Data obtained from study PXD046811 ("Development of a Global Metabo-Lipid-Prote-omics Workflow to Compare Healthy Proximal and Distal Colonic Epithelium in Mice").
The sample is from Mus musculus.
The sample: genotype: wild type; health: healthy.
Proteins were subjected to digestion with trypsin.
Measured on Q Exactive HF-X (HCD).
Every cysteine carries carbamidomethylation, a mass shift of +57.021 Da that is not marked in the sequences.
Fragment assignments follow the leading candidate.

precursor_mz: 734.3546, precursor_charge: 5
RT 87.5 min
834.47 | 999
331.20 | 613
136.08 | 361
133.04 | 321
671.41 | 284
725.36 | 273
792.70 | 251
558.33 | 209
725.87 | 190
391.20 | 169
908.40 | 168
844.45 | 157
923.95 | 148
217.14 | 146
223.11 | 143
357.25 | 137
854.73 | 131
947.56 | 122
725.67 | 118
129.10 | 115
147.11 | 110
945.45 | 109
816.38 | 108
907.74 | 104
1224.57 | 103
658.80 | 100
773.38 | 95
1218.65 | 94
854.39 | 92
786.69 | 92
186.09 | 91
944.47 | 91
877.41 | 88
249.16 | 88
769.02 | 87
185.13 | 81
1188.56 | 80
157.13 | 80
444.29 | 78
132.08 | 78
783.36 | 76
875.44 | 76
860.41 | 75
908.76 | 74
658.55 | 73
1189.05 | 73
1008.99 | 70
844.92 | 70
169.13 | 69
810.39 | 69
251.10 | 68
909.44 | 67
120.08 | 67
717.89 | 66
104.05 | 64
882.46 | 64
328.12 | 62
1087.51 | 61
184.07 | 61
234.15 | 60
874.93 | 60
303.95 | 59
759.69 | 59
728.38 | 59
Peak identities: {"104.05": "Imm-M", "129.10": "y1-18", "133.04": "Imm-C(cam)", "136.08": "Imm-Y", "147.11": "y1", "186.09": "internal AN", "217.14": "a2", "234.15": "y2", "328.12": "internal PDD", "331.20": "y3", "391.20": "internal YLN", "444.29": "y4", "558.33": "y5", "671.41": "y6", "769.02": "b19^3+", "792.70": "b20^3+", "816.38": "b21^3+", "834.47": "y7", "854.39": "b22^3+", "907.74": "b23^3+", "923.95": "b15^2+", "947.56": "y8", "1087.51": "b18^2+", "1188.56": "b20^2+"}
Proposed sequence: IMQQMSDHRYDKLTVPDDMAANCIYLNIPSK
How sure: 99%
Precursor error: +1.7 ppm | Share of listed intensity explained: 56% | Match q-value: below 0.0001 | Organism: Mus musculus | Neutral mass: 3666.737 Da | Residues whose order the peaks leave open: I1-V15, P16-D18